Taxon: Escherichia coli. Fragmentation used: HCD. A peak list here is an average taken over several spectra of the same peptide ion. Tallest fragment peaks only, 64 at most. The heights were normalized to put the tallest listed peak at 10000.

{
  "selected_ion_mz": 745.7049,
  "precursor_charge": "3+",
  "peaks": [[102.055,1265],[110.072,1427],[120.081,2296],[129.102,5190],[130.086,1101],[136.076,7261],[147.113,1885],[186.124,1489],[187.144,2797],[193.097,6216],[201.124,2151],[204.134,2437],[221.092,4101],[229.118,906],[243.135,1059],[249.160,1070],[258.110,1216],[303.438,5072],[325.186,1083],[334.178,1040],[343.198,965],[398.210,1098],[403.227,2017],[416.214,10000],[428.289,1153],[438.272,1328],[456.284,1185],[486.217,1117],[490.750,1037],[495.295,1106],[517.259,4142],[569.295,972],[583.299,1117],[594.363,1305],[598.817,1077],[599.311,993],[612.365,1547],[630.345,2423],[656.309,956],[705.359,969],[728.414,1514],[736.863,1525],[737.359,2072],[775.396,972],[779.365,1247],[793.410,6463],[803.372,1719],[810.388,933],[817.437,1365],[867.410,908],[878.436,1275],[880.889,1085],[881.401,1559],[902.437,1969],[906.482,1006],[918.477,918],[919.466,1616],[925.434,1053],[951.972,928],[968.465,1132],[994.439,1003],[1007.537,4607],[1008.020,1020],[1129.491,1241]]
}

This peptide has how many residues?
It contains 20 residues.

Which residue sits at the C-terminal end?
That is lysine (K).

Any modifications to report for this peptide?
Yes. Modification(s): oxidation on M9.

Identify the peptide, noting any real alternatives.
GYLGKYQDM[Oxidation]GVTIYLTPDGK
Conf.: 99%
Alternative assignments: -

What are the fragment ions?
416.214 y4 | 136.076 imm Y | 793.410 y7 | 193.097 a2 | 129.102 y1-H2O | 1007.537 y9 | 517.259 y5 | 221.092 b2 | 204.134 y2 | 630.345 y6 | 201.124 internal VT | 147.113 y1 | 803.372 b14++ | 186.124 y2-H2O | 1129.491 b10 | 130.086 y1-NH3 | 398.210 y4-H2O | 925.434 b8 | 334.178 b3 | 1008.020 y18++ | 906.482 y8 | 775.396 y7-H2O | 656.309 b12-H2O++

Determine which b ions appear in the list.
b2, b3, b8, b10 and b14.